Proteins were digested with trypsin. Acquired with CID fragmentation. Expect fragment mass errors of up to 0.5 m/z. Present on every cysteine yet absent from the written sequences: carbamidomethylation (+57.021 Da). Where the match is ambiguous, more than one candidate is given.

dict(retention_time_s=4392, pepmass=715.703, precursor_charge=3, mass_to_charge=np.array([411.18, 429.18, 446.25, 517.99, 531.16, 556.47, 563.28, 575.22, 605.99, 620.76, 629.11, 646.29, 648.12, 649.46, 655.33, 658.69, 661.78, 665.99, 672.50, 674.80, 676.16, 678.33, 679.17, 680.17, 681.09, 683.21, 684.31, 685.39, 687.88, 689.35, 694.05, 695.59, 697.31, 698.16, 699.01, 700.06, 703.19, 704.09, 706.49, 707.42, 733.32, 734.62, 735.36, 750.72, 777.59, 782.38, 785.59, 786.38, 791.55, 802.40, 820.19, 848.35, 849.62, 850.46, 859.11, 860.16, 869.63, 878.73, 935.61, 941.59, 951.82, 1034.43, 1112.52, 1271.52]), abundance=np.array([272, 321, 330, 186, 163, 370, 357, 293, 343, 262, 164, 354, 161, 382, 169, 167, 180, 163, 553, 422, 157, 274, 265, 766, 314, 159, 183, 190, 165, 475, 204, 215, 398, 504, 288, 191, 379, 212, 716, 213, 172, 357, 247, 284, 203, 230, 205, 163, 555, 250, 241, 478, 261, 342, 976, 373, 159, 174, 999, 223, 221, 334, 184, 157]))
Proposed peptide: IESVPEFPLVVSDSAEGIEK, 99%
Mods: none
Chemical formula: C96H153N21O34
Monoisotopic mass: 2144.0889 Da
Explained intensity: 37%
Measured neutral mass: 2144.087 Da
Labelled peaks:
b4-H2O: 411.18
b4: 429.18
y4: 446.25
y10++: 517.99
b10++: 556.47
y5: 575.22
b11++: 605.99
y6: 646.29
b12++: 649.46
b6: 655.33
y13++: 672.50
y7: 733.32
b7: 802.40
y8: 848.35
b16++: 850.46
y16++: 859.11
b18++: 935.61
y18++: 951.82
y10: 1034.43